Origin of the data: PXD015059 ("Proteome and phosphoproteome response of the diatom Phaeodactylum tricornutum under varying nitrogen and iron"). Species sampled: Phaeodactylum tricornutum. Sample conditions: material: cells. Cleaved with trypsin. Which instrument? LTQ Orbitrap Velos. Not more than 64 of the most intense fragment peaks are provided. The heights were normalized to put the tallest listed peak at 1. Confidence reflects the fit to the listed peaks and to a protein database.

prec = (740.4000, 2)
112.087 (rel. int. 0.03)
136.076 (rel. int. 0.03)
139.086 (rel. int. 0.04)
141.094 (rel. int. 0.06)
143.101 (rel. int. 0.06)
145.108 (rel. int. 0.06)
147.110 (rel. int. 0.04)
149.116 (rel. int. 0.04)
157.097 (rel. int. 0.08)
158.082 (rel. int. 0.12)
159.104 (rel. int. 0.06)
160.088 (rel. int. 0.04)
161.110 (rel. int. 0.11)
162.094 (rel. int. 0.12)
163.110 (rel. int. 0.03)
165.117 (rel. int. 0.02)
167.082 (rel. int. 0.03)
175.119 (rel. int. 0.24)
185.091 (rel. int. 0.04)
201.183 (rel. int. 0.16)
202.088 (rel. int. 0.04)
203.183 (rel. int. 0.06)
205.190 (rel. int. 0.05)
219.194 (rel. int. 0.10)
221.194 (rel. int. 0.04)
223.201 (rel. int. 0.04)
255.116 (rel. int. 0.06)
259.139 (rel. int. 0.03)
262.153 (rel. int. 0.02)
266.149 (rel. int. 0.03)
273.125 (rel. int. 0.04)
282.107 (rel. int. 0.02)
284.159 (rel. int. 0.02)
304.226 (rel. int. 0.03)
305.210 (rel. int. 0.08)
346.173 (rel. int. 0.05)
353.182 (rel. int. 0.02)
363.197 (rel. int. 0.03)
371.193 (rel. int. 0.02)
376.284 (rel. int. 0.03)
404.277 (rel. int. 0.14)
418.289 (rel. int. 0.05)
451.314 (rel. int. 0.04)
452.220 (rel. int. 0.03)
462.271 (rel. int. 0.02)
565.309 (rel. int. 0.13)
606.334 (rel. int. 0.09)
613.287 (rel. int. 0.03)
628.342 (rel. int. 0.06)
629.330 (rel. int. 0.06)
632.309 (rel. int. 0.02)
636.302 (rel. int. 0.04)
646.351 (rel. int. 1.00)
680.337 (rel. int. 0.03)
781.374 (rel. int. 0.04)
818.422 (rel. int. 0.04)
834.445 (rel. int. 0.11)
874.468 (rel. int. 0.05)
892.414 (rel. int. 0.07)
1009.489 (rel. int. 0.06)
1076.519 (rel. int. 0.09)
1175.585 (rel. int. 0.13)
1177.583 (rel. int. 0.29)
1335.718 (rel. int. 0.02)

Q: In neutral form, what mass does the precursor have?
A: From (m/z − 1.00728) × 2 we get 1478.785 Da.

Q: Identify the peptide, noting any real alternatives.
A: (+304.21)-VSDIDPSVSTR, near certain, 99%

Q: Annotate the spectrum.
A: 175.12 -> y1, 363.20 -> y3, 462.27 -> y4, 646.35 -> y6, 874.47 -> y8, 1076.52 -> y10, 404.28 -> b1, 606.33 -> b3, 834.45 -> b5, 259.14 -> y2-NH3, 346.17 -> y3-NH3, 266.15 -> y5-H2O^2, 628.34 -> y6-H2O, 629.33 -> y6-NH3, 376.28 -> a1, 157.10 -> PS-CO internal, 167.08 -> PS-H2O internal, 185.09 -> PS internal, 284.16 -> PSV internal, 371.19 -> PSVS internal, 112.09 -> R-NH3 immonium, 305.21 -> intact tag

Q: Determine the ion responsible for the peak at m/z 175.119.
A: Peak m/z 175.119 -> y1: the last residue (R), charge 1+.

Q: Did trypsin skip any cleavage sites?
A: No.

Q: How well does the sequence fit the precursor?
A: Calculation gives m/z 740.4014, hence an error of -2.0 ppm.